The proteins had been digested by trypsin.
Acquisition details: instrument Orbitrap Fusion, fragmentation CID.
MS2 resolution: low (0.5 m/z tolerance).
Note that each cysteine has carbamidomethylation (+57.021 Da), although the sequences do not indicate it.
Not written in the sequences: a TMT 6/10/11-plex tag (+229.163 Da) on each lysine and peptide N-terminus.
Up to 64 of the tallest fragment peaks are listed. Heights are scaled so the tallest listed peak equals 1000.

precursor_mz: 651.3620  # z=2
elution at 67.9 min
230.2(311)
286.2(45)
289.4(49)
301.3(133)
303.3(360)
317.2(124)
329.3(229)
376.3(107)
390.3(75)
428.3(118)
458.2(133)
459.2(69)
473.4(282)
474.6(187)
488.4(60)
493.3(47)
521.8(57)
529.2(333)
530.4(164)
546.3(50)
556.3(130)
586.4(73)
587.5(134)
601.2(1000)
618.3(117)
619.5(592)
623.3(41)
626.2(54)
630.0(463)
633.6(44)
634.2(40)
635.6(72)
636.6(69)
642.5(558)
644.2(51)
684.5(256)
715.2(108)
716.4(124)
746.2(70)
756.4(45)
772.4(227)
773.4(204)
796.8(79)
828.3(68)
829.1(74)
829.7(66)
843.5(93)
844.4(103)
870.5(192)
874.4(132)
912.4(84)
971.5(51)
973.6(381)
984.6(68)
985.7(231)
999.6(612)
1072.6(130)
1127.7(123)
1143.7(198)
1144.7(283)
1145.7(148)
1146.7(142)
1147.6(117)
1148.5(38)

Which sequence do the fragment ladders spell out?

Precursor m/z 651.3620, charge 2+, neutral mass 1300.709 Da.

y series from the C-terminal end, starting value H2O + H+ (19.018):
y2 303.3: +284.3 = a gap that may be F + H, or H + M(+15.99), or Q + R (this step gives no order)
y4 618.3: +315.0 = a gap that may be E + W (this step gives no order)
y6 874.4: +256.1 = tentatively Q + Q
y7 973.6: +99.2 = V
From the last y ion to the intact peptide (MH+): 328.1 = V with the terminal +229.16

In the b series, reading runs from the N-terminus and begins at a proton (1.007):
b1 329.3: +328.3 = V with the terminal +229.16
b2 428.3: +99.0 = V
b3 556.3: +128.0 = Q
b4 684.5: +128.2 = Q
b5 870.5: +186.0 = W
b6 999.6: +129.1 = E
b7 1127.7: +128.1 = Q
(MH+ - H2O) less the final b ion: 156.0 = R

Result: VVQQWEQR, 1300.709 Da (calculated).

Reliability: 99%
Peak assignments: 286.2 [y2-NH3]; 301.3 [a1]; 303.3 [y2]; 329.3 [b1]; 428.3 [b2]; 556.3 [b3]; 618.3 [y4]; 642.5 [precursor-H2O^2]; 684.5 [b4]; 870.5 [b5]; 874.4 [y6]; 973.6 [y7]; 999.6 [b6]; 1127.7 [b7]